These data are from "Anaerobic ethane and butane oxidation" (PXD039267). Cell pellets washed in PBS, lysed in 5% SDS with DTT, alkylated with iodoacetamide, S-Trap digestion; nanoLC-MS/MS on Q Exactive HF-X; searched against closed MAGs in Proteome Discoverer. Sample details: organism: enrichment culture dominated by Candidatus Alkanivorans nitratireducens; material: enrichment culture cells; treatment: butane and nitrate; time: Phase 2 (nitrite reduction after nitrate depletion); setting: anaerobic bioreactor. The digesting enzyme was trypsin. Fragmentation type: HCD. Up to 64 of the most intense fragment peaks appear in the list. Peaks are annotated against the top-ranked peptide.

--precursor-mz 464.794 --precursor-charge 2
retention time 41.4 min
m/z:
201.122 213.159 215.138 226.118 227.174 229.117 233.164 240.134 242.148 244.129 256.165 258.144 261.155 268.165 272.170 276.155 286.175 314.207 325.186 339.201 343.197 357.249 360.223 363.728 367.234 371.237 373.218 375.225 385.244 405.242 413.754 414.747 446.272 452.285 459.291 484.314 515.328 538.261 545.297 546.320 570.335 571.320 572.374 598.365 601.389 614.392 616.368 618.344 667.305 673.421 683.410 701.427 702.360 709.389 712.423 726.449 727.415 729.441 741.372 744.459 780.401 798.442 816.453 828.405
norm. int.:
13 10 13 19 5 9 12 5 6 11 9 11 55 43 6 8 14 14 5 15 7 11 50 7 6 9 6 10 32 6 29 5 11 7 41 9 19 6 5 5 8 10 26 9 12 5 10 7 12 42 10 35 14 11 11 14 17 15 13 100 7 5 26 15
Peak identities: 244.13 y2-NH3, 256.17 b3, 261.16 y2, 268.17 internal LAT-H2O, 286.18 internal LAT, 314.21 internal TLV, 339.20 b4-H2O, 343.20 y3-NH3, 360.22 y3, 363.73 y7-H2O(2+), 385.24 internal ATLV, 452.29 b5-H2O, 459.29 y4, 572.37 y5, 673.42 y6, 726.45 y7-H2O, 744.46 y7
ID: ALATLVVNK, probability 0.99
PTMs: none; Molecular formula: C42H77N11O12; Theoretical neutral mass: 927.5753 Da; Intensity explained: 49%; Cleavages seen: 6 of 8; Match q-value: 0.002; Precursor neutral mass: 927.573 Da; Residues whose order the peaks leave open: A1-L2, N8-K9